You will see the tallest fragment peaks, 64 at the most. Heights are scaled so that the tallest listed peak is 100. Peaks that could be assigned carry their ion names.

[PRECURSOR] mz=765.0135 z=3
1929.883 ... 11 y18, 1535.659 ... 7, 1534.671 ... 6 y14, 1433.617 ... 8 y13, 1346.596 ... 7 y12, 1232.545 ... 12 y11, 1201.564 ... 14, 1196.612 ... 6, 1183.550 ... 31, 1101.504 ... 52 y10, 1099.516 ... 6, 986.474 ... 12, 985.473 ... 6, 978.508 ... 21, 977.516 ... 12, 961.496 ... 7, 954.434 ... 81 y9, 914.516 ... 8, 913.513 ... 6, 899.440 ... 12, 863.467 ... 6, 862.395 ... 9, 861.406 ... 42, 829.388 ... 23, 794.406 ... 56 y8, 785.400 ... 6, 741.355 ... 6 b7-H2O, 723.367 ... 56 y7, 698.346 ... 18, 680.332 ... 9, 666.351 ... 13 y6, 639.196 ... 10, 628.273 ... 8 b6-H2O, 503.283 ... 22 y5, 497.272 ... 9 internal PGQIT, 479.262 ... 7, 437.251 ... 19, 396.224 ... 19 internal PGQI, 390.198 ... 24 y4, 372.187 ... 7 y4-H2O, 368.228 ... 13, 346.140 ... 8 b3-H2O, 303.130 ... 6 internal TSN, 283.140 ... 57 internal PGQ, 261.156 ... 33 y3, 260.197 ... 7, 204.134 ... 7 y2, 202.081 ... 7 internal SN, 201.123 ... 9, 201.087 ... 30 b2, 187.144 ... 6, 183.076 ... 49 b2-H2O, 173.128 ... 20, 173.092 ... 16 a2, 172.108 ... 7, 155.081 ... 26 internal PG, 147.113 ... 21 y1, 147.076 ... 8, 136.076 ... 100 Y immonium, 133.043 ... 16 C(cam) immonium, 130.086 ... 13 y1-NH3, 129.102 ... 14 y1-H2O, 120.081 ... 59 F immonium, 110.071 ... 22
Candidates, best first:
#1 [Acetyl]-SAYPGQITSNMFC[Carbamidomethyl]AGYLEGGK (80%)
Measured neutral mass: 2292.019 Da

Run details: Material from Homo sapiens was analysed. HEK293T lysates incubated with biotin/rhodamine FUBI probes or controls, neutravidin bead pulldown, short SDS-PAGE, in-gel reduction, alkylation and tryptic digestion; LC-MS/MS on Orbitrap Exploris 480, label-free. The digesting enzyme was trypsin. What were the spectra measured on? Orbitrap Exploris 480. The software merged each recognised isotope cluster into one peak at charge 1.